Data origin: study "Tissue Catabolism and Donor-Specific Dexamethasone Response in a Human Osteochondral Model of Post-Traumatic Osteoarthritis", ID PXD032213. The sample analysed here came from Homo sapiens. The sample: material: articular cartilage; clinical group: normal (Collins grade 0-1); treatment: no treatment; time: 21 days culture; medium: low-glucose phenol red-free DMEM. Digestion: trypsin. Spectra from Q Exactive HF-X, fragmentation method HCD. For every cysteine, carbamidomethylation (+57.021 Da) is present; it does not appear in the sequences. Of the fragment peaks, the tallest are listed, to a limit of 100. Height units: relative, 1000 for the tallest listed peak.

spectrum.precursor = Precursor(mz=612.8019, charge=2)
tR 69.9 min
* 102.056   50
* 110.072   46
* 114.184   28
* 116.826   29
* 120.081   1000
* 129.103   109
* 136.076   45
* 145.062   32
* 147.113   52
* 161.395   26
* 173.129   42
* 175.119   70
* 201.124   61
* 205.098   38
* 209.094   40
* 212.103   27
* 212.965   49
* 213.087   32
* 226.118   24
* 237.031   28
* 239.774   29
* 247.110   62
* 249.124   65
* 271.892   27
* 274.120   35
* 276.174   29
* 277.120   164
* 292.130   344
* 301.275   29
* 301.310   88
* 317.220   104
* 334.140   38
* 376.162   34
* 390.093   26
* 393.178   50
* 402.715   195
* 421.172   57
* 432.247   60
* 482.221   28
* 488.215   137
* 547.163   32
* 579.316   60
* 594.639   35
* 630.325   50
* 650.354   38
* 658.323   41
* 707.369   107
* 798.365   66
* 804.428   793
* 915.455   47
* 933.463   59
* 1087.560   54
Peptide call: SGFEPGAFDGLK
Reliability: high
Modified residues: none; Molecular formula: C56H81N13O18; Calculated monoisotopic mass: 1223.5823 Da; Protein match: Biglycan (BGN, P21810); Residues: 198-209; Species: Homo sapiens; Measured neutral mass: 1223.589 Da; Specificity: one end was not made by the enzyme
Assignments:
F immonium 120.08
y8 804.43
b3 292.13
y8++ 402.72
internal FE 277.12
internal PGAFD 488.22
y1-H2O 129.10
y7 707.37
y3 317.22
internal FE-CO 249.12
y4 432.25
y5 579.32
y9 933.46
b4 421.17
y1 147.11
E immonium 102.06
a4 393.18
y9-H2O 915.46
internal GFE 334.14
internal GF 205.10
y6 650.35
b3-H2O 274.12
b2 145.06
internal PGA 226.12